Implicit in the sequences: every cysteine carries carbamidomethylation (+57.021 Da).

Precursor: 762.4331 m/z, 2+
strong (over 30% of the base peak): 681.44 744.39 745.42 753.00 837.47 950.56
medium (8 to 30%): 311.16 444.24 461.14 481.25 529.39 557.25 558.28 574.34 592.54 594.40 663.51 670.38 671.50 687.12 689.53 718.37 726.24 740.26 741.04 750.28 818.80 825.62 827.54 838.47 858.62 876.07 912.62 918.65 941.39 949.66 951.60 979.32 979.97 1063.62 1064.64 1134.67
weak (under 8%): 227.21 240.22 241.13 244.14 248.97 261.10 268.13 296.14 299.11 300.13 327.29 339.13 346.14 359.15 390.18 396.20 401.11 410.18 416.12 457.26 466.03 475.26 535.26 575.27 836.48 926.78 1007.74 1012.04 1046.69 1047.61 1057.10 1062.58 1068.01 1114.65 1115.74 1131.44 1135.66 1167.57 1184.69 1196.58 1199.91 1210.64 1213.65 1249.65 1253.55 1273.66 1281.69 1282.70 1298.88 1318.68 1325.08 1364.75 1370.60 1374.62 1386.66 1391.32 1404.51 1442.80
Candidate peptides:
  FGANAILGVSLAVCK[Label:2H(4)] (99%)
Molecular formula: C68H110[2H]4N18O19S; Error: +2.4 ppm; Intensity explained: 50%; Bonds covered: 10 of 14; Measured neutral mass: 1522.852 Da
Annotation:
y2	311.16
y3	410.18
y4	481.25
y5	594.40
y6	681.44
y8	837.47
y9	950.56
y10	1063.62
y11	1134.67
b4	390.18
b5	461.14
b6	574.34
b8	744.39
b12	1114.65
b13	1213.65
y10-17	1046.69
b5-17	444.24
b6-17	557.25
b7-17	670.38
b13-17	1196.58
prec-18^2	753.00
b6-17 isotope	558.28
b6 isotope	575.27
y8 isotope	838.47
y9 isotope	951.60
y10 isotope	1064.64
y11 isotope	1135.66

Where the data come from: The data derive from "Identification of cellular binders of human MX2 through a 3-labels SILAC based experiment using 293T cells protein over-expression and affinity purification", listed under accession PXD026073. Species of origin: Homo sapiens. Experimental condition: strain: 293T; material: cell lysate; extract: streptavidin affinity purification. enzyme=trypsin. Acquisition was done on LTQ Orbitrap Velos. Fragment m/z values are accurate only to about 0.5.